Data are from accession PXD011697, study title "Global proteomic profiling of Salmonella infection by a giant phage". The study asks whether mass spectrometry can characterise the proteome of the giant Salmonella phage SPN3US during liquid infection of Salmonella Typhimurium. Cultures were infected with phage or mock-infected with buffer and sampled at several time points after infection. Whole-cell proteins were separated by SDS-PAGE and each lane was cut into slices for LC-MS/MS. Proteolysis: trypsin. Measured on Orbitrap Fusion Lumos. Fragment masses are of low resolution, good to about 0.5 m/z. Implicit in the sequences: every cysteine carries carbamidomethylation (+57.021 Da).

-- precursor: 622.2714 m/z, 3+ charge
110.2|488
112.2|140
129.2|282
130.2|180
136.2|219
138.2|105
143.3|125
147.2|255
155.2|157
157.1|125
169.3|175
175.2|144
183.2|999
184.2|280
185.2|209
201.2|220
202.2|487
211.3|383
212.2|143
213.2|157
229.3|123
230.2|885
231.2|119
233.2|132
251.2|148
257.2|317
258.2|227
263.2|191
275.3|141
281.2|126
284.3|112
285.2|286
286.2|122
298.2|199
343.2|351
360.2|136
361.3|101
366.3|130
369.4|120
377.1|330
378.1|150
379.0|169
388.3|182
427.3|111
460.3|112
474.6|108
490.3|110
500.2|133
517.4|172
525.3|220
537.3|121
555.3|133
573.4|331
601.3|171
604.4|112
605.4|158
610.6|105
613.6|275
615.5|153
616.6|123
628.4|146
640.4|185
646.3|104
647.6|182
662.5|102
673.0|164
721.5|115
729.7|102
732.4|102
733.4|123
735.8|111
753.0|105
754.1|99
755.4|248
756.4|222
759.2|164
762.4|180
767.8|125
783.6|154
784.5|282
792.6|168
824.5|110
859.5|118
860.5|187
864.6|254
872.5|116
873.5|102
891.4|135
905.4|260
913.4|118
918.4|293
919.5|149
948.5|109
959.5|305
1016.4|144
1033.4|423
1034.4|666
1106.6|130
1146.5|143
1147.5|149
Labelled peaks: y1 (147.2); y2 (275.3); y3 (388.3); y4 (525.3); y5 (640.4); y6 (755.4); y7 (918.4); y8 (1033.4); y8++ (517.4); y9 (1146.5); y10++ (647.6); b2 (230.2); b3 (343.2); y1-H2O (129.2); y2-H2O (257.2); b5-NH3 (555.3); a2 (202.2); imm. H (110.2); imm. Y (136.2); y7 isotope (919.5)
Possible peptides:
- NDINDM[+15.9949]IDYDDHLQK: almost certain
Mods: oxidation on M6; Elemental formula: C77H117N21O31S; Monoisotopic mass: 1863.7945 Da; Mass error: -1.1 ppm; Explained intensity: 29%; Bonds covered: 12 of 14; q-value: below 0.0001; Stretches of unproven order: N1-D2, N4-D5